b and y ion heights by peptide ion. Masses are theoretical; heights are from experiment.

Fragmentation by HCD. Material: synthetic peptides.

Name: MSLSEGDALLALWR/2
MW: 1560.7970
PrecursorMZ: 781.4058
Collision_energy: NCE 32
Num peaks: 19
175.12 13 y1
219.08 32 b2
332.16 9 b3
361.20 20 y2
419.20 7 b4
474.28 20 y3
545.32 40 y4
548.24 1 b5
658.40 41 y5
720.29 2 b7
771.49 30 y6
791.32 2 b8
842.52 41 y7
957.55 22 y8
1014.57 100 y9
1143.62 49 y10
1230.65 85 y11
1343.73 13 y12
1430.76 8 y13

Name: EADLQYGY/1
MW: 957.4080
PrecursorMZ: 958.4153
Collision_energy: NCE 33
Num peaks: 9
182.08 12 y1
201.09 7 b2
239.10 22 y2
316.11 100 b3
402.17 9 y3
429.20 26 b4
530.22 5 y4
557.26 19 b5
720.32 6 b6

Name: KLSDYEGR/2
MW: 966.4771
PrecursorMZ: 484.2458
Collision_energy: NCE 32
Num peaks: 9
175.12 4 y1
232.14 14 y2
242.19 6 b2
361.18 2 y3
444.25 2 b4
524.25 29 y4
639.27 10 y5
726.31 100 y6
839.39 63 y7

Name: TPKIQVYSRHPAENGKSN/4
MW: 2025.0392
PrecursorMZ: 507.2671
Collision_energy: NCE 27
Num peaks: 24
133.06 10 y1
199.11 5 b2
220.09 10 y2
405.21 5 y4
408.70 71 y8²⁺
436.58 5 b11³⁺
453.88 5 y12³⁺
460.26 29 b12³⁺
503.27 100 b13³⁺
519.25 14 y5
537.31 5 b9²⁺
567.29 5 y15³⁺
568.35 10 b5
598.79 24 y11²⁺
602.99 5 b16³⁺
605.84 62 b10²⁺
609.99 24 y16³⁺
632.00 5 b17³⁺
642.34 33 y17³⁺
648.29 24 y6
667.41 10 b6
680.32 29 y12²⁺
719.33 5 y7
729.86 5 y13²⁺

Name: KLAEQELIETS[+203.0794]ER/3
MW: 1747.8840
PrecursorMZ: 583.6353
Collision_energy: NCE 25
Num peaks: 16
175.12 16 y1
242.19 17 b2
304.16 5 y2
350.19 14 b6²⁺
406.73 6 b7²⁺
442.27 13 b4
527.79 8 b9²⁺
570.32 13 b5
594.27 15 y3
695.32 32 y4
699.37 81 b6
812.45 100 b7
824.36 83 y5
925.54 40 b8
937.45 36 y6
1054.58 14 b9

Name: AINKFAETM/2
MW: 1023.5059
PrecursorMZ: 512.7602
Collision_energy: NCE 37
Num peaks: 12
150.06 100 y1
185.13 33 b2
251.11 54 y2
299.17 12 b3
427.27 8 b4
574.33 17 b5
598.25 3 y5
645.37 14 b6
726.35 8 y6
774.41 7 b7
840.39 15 y7
875.46 1 b8

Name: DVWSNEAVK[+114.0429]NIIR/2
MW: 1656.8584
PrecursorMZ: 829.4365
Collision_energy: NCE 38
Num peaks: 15
175.12 41 y1
215.10 16 b2
288.20 19 y2
401.18 15 b3
401.29 9 y3
488.21 4 b4
515.33 36 y4
731.30 7 b6
757.47 61 y5
856.54 45 y6
927.57 86 y7
1056.62 50 y8
1170.66 51 y9
1257.69 100 y10
1443.77 19 y11

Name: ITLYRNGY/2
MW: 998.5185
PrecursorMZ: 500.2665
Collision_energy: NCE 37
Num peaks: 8
182.08 25 y1
215.14 19 b2
239.10 2 y2
353.15 2 y3
509.25 14 y4
672.31 59 y5
785.39 100 y6
886.44 83 y7